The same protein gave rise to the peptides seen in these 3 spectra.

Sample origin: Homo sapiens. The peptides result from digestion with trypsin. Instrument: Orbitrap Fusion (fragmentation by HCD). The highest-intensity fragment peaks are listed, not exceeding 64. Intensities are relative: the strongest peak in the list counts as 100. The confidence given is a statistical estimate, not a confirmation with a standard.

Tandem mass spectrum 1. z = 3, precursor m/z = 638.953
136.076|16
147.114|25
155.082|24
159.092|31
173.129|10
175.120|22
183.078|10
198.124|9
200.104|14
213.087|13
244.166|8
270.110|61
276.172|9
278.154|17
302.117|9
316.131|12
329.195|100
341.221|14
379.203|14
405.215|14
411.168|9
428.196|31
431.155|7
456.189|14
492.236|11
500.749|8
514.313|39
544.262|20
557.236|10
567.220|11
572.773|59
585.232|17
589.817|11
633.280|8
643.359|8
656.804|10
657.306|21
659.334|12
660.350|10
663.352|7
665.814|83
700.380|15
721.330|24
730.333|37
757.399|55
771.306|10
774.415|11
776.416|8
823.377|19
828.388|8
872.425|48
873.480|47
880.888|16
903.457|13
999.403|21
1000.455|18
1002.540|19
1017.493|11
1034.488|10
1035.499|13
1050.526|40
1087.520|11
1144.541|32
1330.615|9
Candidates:
1) GPDWEWGSQDGGEGKPGR, 99%
Annotated peaks:
155.082 → b2
159.092 → W immonium
175.120 → y1
213.087 → internal PD
270.110 → b3
302.117 → internal DW
316.131 → internal WE
329.195 → y3
379.203 → y8++
428.196 → a4
431.155 → internal DWE
456.189 → b4
492.236 → y10-NH3++
500.749 → y10++
514.313 → y5
544.262 → y11++
557.236 → a5
567.220 → b5-H2O
572.773 → y12++
585.232 → b5
633.280 → precursor-NH3+++
643.359 → y6
656.804 → y13-H2O++
657.306 → y13-NH3++
665.814 → y13++
700.380 → y7
721.330 → y14-H2O++
730.333 → y14++
757.399 → y8
771.306 → b6
823.377 → y15++
872.425 → y9
880.888 → y16++
1087.520 → y11
1144.541 → y12
1330.615 → y13

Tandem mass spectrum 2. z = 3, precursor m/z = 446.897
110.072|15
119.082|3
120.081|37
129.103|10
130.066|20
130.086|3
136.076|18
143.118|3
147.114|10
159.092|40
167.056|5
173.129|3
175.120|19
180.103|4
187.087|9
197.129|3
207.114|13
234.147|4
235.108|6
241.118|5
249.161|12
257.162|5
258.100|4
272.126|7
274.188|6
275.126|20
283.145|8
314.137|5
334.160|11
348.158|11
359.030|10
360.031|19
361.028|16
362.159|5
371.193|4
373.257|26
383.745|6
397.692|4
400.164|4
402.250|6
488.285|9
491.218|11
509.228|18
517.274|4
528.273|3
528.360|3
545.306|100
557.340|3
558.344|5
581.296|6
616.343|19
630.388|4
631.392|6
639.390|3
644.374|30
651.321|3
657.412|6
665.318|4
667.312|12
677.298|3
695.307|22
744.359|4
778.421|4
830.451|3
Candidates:
1) HHSFWVGDVVR, 99%
Annotated peaks:
110.072 → H immonium
120.081 → F immonium
159.092 → W immonium
175.120 → y1
207.114 → internal SF-CO
235.108 → internal SF
257.162 → y2-NH3
272.126 → internal VGD
274.188 → y2
275.126 → b2
334.160 → a3
348.158 → b5++
362.159 → b3
371.193 → internal VGDV
373.257 → y3
397.692 → b6++
488.285 → y4
491.218 → b4-H2O
509.228 → b4
545.306 → y5
644.374 → y6
667.312 → a5
677.298 → b5-H2O
695.307 → b5
830.451 → y7

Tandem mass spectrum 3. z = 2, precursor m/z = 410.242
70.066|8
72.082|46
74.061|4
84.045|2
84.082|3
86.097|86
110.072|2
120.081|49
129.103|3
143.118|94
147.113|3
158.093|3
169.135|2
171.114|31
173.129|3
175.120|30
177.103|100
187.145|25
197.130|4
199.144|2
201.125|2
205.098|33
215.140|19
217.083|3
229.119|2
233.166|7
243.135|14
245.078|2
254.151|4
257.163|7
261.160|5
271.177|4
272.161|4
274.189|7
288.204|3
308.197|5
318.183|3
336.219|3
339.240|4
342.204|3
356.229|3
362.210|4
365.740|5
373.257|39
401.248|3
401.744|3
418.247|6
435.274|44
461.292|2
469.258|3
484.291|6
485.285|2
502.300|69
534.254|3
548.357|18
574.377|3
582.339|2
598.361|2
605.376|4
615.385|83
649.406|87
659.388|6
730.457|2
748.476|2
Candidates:
1) GFLEVVR, 99%
Annotated peaks:
72.082 → V immonium
84.045 → E-H2O immonium
86.097 → L/I immonium
120.081 → F immonium
158.093 → y1-NH3
175.120 → y1
177.103 → a2
199.144 → internal VV
201.125 → internal EV-CO
205.098 → b2
215.140 → internal LE-CO
229.119 → internal EV
233.166 → internal FL-CO
243.135 → internal LE
257.163 → y2-NH3
261.160 → internal FL
274.189 → y2
308.197 → y5++
318.183 → b3
342.204 → internal LEV
356.229 → y3-NH3
373.257 → y3
484.291 → y4-H2O
502.300 → y4
598.361 → y5-NH3
615.385 → y5
Probable second peptide in the scan: AVTIFIR (2+), giving b2 171.114, b3 272.161, y2 288.204, y3 435.274, y4 548.357, y5 649.406, y6 748.476

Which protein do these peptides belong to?
E3 ubiquitin-protein ligase MIB2 (MIB2, Q96AX9).

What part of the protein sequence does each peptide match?
GPDWEWGSQDGGEGKPGR (166-183), HHSFWVGDVVR (325-335), GFLEVVR (542-548).

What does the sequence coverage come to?
Together they cover 36 out of 955 residues (4%).